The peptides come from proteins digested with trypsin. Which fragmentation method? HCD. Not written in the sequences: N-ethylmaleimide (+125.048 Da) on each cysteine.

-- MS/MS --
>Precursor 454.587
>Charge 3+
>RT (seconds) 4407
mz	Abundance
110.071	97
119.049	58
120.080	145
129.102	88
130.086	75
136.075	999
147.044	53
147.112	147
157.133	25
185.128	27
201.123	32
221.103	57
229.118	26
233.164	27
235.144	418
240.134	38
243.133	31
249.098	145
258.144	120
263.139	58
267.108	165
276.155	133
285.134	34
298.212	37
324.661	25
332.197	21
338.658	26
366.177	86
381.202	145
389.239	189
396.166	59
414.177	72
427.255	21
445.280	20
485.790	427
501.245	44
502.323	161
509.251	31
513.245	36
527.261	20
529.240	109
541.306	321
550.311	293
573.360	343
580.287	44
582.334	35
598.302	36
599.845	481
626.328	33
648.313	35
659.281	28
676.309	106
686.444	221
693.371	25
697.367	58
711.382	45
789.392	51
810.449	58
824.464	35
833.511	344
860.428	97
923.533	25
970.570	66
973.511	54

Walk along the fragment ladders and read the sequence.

The neutral mass is 1360.739 Da for the 3+ precursor at m/z 454.587.

y ions in order from the C-terminus, measured from water plus a proton (19.018):
y1 147.112: +128.094 = K
y2 276.155: +129.043 = E
y3 389.239: +113.084 = L/I
y4 502.323: +113.084 = L/I
y5 573.360: +71.037 = A
y6 686.444: +113.084 = L/I
y7 833.511: +147.067 = F
y8 970.570: +137.059 = H
From the last y ion up to MH+: 391.18 = an unassigned stretch

b ions: N-terminus first, starting mass one proton (1.007):
b2 263.139: +262.132 = a mass that would fit V + Y
b4 529.240: +266.101 = a mass that would fit E + H
b5 676.309: +147.069 = F
b6 789.392: +113.083 = L/I
b7 860.428: +71.036 = A
b8 973.511: +113.083 = L/I
Spacing between the final b ion and MH+ minus water: 370.22 = an unassigned stretch

b 263.139 plus y 970.570 differs from the neutral mass plus two protons by 129.04 = E

From these steps alone: (262.132 Da)EHFLALLEK. Leu and Ile weigh the same, so both are written L.

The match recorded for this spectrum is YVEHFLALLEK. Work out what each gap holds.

262.132: YV, 262.132 by calculation
Peptide mass: 1360.739 Da (calculated).

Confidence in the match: 99%
Ion assignments: 110.071 [immonium H] | 120.080 [immonium F] | 129.102 [y1-H2O] | 130.086 [y1-NH3] | 136.075 [immonium Y] | 147.112 [y1] | 157.133 [internal LA-CO] | 185.128 [internal LA] | 201.123 [internal VE-CO] | 229.118 [internal VE] | 235.144 [a2] | 243.133 [internal LE] | 249.098 [internal EH-H2O] | 258.144 [y2-H2O] | 263.139 [b2] | 267.108 [internal EH] | 276.155 [y2] | 285.134 [internal HF] | 298.212 [internal LAL] | 332.197 [internal FLA] | 338.658 [b5^2+] | 366.177 [internal VEH] | 389.239 [y3] | 396.166 [internal EHF-H2O] | 414.177 [internal EHF] | 427.255 [internal ALLE] | 445.280 [internal FLAL] | 485.790 [y8^2+] | 501.245 [a4] | 502.323 [y4] | 513.245 [internal VEHF] | 527.261 [internal EHFL] | 529.240 [b4] | 541.306 [y9-H2O^2+] | 550.311 [y9^2+] | 573.360 [y5] | 599.845 [y10^2+] | 648.313 [a5] | 676.309 [b5] | 686.444 [y6] | 789.392 [b6] | 833.511 [y7] | 860.428 [b7] | 970.570 [y8] | 973.511 [b8]